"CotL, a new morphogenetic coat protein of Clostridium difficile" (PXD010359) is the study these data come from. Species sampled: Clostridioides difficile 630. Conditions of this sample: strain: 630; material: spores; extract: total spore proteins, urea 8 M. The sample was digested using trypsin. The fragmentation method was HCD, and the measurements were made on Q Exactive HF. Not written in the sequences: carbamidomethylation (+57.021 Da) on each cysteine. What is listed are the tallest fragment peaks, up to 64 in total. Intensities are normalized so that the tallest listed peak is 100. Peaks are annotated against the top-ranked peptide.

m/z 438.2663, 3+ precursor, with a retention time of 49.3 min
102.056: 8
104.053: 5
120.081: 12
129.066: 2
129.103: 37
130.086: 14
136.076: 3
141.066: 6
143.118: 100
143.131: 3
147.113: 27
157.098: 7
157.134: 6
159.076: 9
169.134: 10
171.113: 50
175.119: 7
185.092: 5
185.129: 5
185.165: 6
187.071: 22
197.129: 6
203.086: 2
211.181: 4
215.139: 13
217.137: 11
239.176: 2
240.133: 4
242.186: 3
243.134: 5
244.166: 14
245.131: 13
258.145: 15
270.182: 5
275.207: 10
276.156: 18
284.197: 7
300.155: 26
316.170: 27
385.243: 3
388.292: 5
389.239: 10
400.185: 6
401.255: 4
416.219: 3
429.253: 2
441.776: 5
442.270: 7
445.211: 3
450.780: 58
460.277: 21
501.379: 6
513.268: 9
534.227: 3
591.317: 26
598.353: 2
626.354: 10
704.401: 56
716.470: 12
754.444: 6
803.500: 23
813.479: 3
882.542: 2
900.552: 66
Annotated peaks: 102.056 (Imm-E) | 129.103 (y1-H2O) | 130.086 (y1-NH3) | 143.118 (a2) | 147.113 (y1) | 157.098 (internal PS-CO) | 159.076 (internal GE-CO) | 171.113 (b2) | 185.092 (internal PS) | 187.071 (internal GE) | 215.139 (internal EI-CO) | 242.186 (internal LK) | 243.134 (internal EI) | 275.207 (y2) | 300.155 (b3) | 388.292 (y3) | 400.185 (internal PSSQ) | 441.776 (y8-H2O++) | 442.270 (y8-NH3++) | 450.780 (y8++) | 501.379 (y4) | 513.268 (internal PSSQL) | 626.354 (internal PSSQLL) | 716.470 (y6) | 803.500 (y7) | 882.542 (y8-H2O) | 900.552 (y8)
Top candidate: LGEIPSSQLLKK
Estimated probability: 0.99
Other candidates: n/a
Error: +0.7 ppm; Share of listed intensity explained: 62%; Cleavages seen: 9 of 11; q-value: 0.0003; Source protein: Nuclease SbcCD subunit C (sbcC, Q18AP3); Residues: 653-664; Taxon: Clostridioides difficile; Measured neutral mass: 1311.777 Da; Order taken from the database: L1-G2, S7-Q8